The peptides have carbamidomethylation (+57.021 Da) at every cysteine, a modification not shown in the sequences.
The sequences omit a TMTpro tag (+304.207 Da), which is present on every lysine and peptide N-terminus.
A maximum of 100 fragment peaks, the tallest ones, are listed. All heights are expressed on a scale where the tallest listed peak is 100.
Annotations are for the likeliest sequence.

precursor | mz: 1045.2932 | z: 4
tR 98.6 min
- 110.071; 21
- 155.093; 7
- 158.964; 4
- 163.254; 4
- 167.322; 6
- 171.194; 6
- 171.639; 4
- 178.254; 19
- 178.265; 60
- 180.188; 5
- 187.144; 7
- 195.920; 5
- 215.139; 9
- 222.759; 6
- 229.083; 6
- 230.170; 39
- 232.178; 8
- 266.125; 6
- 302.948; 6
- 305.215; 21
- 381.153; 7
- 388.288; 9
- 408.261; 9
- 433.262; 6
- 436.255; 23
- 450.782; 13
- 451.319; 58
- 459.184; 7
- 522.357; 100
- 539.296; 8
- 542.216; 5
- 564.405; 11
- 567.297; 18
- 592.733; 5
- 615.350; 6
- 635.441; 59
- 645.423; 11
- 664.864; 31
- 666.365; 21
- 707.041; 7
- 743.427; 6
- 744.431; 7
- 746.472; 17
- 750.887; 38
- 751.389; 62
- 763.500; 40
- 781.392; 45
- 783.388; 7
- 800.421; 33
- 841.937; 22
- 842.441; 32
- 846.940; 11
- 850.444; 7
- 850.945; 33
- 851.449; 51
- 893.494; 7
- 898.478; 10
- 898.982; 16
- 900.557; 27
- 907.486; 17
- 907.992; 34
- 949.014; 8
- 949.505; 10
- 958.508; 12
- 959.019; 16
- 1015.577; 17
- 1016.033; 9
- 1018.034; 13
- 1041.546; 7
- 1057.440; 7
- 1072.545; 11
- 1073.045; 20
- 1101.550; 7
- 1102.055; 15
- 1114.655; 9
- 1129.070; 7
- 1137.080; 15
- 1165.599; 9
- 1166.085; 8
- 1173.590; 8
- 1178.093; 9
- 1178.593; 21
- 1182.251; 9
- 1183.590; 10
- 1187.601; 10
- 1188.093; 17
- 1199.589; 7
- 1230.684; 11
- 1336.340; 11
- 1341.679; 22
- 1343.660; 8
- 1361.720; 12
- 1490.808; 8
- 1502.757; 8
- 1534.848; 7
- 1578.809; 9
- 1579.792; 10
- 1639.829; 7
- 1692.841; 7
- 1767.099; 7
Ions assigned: 451.319 = y1 +K | 522.357 = y2 +A | 635.441 = y3 +I | 763.500 = y4 +Q | 900.557 = y5 +H | 450.782 = y5(2+) | 1015.577 = y6 +D | 1114.655 = y7 +V | 615.350 = y8(2+) +D | 1578.809 = y11 +SMM | 436.255 = b1 +M | 567.297 = b2 +M | 666.365 = b3 +V | 781.392 = b4 +D | 664.864 = b6(2+) +KD | 750.887 = b8(2+) +GD | 800.421 = b9(2+) +V | 850.945 = b10(2+) +T | 907.486 = b11(2+) +I | 1073.045 = b14(2+) +TN[+0.9840]D | 1101.550 = b15(2+) +G | 1137.080 = b16(2+) +A | 1187.601 = b17(2+) +T | 746.472 = y4-17 | 841.937 = b10-18(2+) | 842.441 = b10-17(2+) | 898.478 = b11-18(2+) | 898.982 = b11-17(2+) | 949.014 = b12-18(2+) | 949.505 = b12-17(2+) | 1178.593 = b17-18(2+) | 408.261 = a1 | 539.296 = a2 | 187.144 = TI-28 internal | 215.139 = TI internal | 266.125 = HQ internal | 381.153 = DHQ internal | 110.071 = imm. H | 305.215 = cleaved tag | 751.389 = b8(2+) 13C | 851.449 = b10(2+) 13C | 907.992 = b11(2+) 13C | 1102.055 = b15(2+) 13C | 1188.093 = b17(2+) 13C
Proposed sequence: MMVDKDGDVTITN[+0.9840]DGATILSMMDVDHQIAK, toss-up, 55%; MMVDKDGDVTITNDGATILSMMDVDHQIAK at M+1, long shot, 10%

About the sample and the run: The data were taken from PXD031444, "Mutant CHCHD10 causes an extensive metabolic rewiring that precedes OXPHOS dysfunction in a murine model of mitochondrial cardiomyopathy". In terms of species, the sample is from Mus musculus. Experimental condition: material: heart. Protease for the digest: trypsin. Fragmentation by HCD; spectra measured on Orbitrap Fusion Lumos.